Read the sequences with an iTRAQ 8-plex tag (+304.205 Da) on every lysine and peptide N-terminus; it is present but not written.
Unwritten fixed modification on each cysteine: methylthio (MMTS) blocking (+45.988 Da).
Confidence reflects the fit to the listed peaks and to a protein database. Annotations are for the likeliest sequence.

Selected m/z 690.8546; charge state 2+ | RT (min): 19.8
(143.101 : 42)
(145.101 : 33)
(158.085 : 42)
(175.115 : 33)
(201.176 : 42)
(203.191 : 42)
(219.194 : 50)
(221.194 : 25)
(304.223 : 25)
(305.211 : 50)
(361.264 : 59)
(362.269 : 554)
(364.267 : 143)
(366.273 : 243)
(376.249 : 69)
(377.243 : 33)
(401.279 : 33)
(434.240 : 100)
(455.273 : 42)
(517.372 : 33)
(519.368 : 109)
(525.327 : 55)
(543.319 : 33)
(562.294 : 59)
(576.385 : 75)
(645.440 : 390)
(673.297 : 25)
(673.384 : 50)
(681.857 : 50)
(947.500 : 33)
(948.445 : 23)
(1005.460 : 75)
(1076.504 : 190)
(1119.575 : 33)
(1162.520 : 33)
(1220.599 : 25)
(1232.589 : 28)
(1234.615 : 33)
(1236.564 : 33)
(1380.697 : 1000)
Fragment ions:
434.240,y4
948.445,y8
1005.460,y9
376.249,b1
1119.575,b8
681.857,precursor-H2O^2
Interpretation: AGEQQETASR
Confidence: high
Modifications: only the fixed ones
Elemental formula: C48[13C]7H93N18[15N]O22
Calculated mass: 1379.6948 Da
Precursor error: -0.1 ppm
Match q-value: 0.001
Protein: Nuclear mitotic apparatus protein 1 (NUMA1, Q14980)
Organism: Homo sapiens
Order not shown by the fragments: E3-E6, T7-A8, S9-R10

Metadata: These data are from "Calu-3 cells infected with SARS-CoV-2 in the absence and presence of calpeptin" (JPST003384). Sample origin: Homo sapiens. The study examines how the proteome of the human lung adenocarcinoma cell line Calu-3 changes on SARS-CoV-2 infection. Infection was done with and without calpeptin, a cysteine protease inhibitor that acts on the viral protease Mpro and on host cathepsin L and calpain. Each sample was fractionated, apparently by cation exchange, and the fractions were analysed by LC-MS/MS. The sample: strain: Calu-3; material: cells. Digestion was done with trypsin. Measurements were performed with TripleTOF 5600 as the instrument.